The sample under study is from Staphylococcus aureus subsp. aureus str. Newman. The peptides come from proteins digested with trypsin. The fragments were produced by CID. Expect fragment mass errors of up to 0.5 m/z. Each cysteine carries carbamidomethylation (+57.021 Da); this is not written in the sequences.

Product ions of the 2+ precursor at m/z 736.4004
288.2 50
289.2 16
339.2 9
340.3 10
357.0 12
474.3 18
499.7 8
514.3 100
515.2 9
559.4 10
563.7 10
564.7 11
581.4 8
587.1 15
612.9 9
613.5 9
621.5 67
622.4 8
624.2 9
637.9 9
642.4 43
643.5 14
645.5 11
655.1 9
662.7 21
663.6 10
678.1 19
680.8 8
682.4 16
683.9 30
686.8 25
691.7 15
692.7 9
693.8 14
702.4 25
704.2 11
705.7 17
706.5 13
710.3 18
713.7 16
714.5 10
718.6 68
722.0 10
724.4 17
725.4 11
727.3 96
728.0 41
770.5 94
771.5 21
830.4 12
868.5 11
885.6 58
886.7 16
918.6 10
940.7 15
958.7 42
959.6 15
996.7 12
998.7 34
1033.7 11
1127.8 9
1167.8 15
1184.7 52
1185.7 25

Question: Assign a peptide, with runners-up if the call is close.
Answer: {"VMNEIDKKPELR": "99%"}

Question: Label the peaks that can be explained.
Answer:
y2+	288.2
b4+	474.3
y4+	514.3
y4+ isotope	515.2
a5+	559.4
y10++	621.5
y5+	642.4
y5+ isotope	643.5
b6+	702.4
prec-H2O++	727.3
y6+	770.5
y6+ isotope	771.5
b7+	830.4
y7-NH3+	868.5
y7+	885.6
y7+ isotope	886.7
b8+	958.7
b8+ isotope	959.6
y8+	998.7
y9+	1127.8
b10+	1184.7
b10+ isotope	1185.7